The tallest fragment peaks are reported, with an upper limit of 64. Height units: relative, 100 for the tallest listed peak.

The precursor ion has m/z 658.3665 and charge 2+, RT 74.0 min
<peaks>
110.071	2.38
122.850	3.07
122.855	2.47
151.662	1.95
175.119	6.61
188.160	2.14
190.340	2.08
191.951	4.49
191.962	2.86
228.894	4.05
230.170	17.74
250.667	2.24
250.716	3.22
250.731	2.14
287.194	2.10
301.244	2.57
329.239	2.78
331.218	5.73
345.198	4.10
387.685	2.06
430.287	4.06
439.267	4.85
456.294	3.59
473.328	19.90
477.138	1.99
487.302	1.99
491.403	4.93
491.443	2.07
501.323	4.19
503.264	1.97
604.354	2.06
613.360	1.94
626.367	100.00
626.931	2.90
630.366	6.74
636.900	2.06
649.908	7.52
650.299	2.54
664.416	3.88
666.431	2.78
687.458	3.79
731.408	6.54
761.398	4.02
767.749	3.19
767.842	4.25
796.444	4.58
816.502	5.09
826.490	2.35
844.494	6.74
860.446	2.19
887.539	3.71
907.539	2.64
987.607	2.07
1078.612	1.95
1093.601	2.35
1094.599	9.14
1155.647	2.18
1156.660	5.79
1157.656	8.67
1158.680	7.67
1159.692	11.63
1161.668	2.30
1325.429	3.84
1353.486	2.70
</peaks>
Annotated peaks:
626.367	precursor-CH4SO++
230.170	whole tag
175.119	y1
439.267	y4-NH3
796.444	y7-NH3
345.198	b1
456.294	y4
666.431	y6
907.539	y9-CH4SO
650.299	b4
860.446	b6
503.264	b3
Proposed sequence: [+229.1629]-DTGM[+15.9949]PIPALR
Reliability: 90%
Formula: C54[13C]4H99N14[15N]O17S
Calculated mass: 1314.7169 Da
Intensity explained: 42%
Neutral mass: 1314.718 Da
Probable second peptide in the scan: [+229.1629]-TVAETLPK[+229.1629], 2+, precursor 658.91. Ions: b2 430.287, y2 473.328, b3 501.323, b4 630.366, y4 687.458, y5 816.502, b6 844.494, y6 887.539

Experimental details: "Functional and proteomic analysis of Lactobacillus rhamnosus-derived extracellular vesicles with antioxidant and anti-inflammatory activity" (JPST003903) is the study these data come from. Material from Lacticaseibacillus rhamnosus was analysed. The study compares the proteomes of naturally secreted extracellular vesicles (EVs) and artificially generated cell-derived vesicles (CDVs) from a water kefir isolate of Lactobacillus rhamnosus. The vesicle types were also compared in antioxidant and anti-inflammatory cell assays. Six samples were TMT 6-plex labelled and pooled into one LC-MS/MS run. Vesicles lysed in 8 M urea, reduced with DTT, alkylated with iodoacetamide, trypsin digested, C18 desalted, TMT 6-plex labelled and pooled; nano-LC on PepMap C18 50 cm, 180 min gradient, Orbitrap Exploris 480. Recorded for this sample: strain: BS-Pro-8 (KCTC 15876BP); material: bacterial vesicles (extracellular vesicles and cell-derived vesicles, pooled); method: TMT 6-plex, nano-LC C18, Orbitrap Exploris 480; tmt channels: extracellular vesicles and cell-derived vesicles. The peptides come from proteins digested with trypsin. Peptide fragmentation: HCD.